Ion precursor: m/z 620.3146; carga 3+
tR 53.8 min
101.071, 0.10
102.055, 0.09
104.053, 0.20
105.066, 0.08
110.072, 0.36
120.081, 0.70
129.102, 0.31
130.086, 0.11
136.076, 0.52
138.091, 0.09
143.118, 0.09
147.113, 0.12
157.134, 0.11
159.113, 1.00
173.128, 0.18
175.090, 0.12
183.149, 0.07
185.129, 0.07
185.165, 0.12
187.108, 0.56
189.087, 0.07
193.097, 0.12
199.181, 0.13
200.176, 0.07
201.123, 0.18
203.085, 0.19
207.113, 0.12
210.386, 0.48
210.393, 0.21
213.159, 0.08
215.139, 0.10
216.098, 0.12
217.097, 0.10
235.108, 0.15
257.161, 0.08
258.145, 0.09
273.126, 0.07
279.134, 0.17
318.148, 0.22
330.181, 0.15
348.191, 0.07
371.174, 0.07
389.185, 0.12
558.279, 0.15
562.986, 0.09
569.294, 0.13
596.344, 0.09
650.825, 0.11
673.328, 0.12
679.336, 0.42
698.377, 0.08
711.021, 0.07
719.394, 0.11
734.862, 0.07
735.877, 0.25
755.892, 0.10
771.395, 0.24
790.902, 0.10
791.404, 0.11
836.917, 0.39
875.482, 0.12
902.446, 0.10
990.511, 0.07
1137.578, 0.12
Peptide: SVMALGYFDGVHLGHQK
Probability: 0.99
Mods: none; Elemental formula: C84H127N23O23S; Backbone bonds with an ion: 11 of 16; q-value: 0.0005; Protein match: Bifunctional riboflavin kinase/FMN adenylyltransferase (ribC, P54575); Protein positions: 20-36; Organism: Bacillus subtilis; Measured neutral mass: 1857.922 Da; Residues the ladder does not order: S1-V2, G10-V11, H12-H15
Fragment ions:
101.071	Imm-Q
104.053	Imm-M
110.072	Imm-H
120.081	Imm-F
129.102	y1-H2O
130.086	y1-NH3
136.076	Imm-Y
138.091	y2(2+)
147.113	y1
157.134	int. AL-CO
159.113	a2
175.090	int. MA-CO
185.129	int. AL
187.108	b2
203.085	int. MA
257.161	y2-H2O
258.145	y2-NH3
318.148	b3
371.174	b4-H2O
389.185	b4
558.279	y15(3+)
569.294	y10(2+)
650.825	y11(2+)
679.336	y12(2+)
719.394	y6
735.877	y13(2+)
771.395	y14(2+)
836.917	y15(2+)
875.482	y8
990.511	y9
1137.578	y10

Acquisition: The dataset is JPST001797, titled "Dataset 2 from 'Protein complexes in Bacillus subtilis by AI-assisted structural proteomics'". organism=Bacillus subtilis subsp. subtilis str. 168. In-cell DSSO crosslinking, lysis, insoluble debris fraction, tryptic digestion, SCX enrichment/fractionation then peptide SEC; LC-MS/MS on Q Exactive HF with Ultimate 3000 UHPLC. The sample: strain: 168; material: cell debris (insoluble fraction); treatment: in-cell crosslinking with DSSO; fraction: SCX 14. The digestion used trypsin. These spectra were measured on Q Exactive HF.